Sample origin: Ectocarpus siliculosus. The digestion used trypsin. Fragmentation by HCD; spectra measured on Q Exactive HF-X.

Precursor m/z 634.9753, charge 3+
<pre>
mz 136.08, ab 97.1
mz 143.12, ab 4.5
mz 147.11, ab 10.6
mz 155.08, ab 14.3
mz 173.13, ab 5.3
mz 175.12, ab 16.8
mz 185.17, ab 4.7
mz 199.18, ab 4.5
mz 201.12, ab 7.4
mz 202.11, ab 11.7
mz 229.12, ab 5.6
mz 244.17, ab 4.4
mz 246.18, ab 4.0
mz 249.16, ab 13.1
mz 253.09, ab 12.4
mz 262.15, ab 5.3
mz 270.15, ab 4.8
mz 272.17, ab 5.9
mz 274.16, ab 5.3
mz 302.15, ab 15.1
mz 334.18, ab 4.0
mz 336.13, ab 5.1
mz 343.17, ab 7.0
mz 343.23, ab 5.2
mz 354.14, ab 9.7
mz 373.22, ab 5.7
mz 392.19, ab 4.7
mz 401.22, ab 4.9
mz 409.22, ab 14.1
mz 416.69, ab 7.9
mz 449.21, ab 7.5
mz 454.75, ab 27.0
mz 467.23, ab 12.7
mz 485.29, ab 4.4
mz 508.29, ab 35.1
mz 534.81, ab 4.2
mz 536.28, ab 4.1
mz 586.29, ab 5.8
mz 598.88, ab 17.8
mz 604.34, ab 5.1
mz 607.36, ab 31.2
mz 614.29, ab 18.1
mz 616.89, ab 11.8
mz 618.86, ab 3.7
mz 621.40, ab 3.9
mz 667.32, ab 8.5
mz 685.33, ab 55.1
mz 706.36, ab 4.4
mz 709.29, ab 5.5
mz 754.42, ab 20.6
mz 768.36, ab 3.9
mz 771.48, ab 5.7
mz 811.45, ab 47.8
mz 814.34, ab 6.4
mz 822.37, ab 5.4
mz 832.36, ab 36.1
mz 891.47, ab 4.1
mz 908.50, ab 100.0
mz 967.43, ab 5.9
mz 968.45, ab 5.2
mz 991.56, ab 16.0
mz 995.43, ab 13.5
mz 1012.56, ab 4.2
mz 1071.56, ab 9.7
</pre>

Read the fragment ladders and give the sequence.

From precursor m/z 634.9753 and charge 3+, the neutral mass comes to 1901.904 Da.

y ladder, read from the C-terminal end, beginning with water plus a proton (19.018):
y1 175.12: +156.10 = R
y2 262.15: +87.03 = S
y3 409.22: +147.07 = F
y4 508.29: +99.07 = V
y5 607.36: +99.07 = V
y6 754.42: +147.06 = F
y7 811.45: +57.03 = G
y8 908.50: +97.05 = P
y9 1071.56: +163.06 = Y
Taking the last y ion from MH+ leaves 831.35 = an unresolved gap

The b ladder begins at 1.007 (a proton) and is read from the N-terminus:
b2 253.09: +252.08 = a gap (could be D + H, in either order)
b3 354.14: +101.05 = T
b4 467.23: +113.09 = L/I
b5 614.29: +147.06 = F
b6 685.33: +71.04 = A
b7 832.36: +147.03 = M(+15.99)
b8 995.43: +163.07 = Y

Sequence with mass gaps: [252.08 Da]TLFAM[Oxidation]YPGFVVFSR. I and L are not distinguished.

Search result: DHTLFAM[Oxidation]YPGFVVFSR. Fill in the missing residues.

DH weighs 252.086, for the gap of 252.08.
Total: 1901.913 Da calculated, 1901.904 Da from the precursor.

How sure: very likely
Marked peaks:
ion	m/z
imm Y	136.08
internal PG	155.08
y1	175.12
b2	253.09
y2	262.15
internal PGF	302.15
internal VFS	334.18
b3-H2O	336.13
b6++	343.17
b3	354.14
y3-NH3	392.19
internal PGFV	401.22
y3	409.22
b7++	416.69
b4-H2O	449.21
y8++	454.75
b4	467.23
y4	508.29
y9++	536.28
y5	607.36
b5	614.29
b6-H2O	667.32
b6	685.33
y6	754.42
y7	811.45
b7	832.36
y8-NH3	891.47
y8	908.50
a8	967.43
b8	995.43
y9	1071.56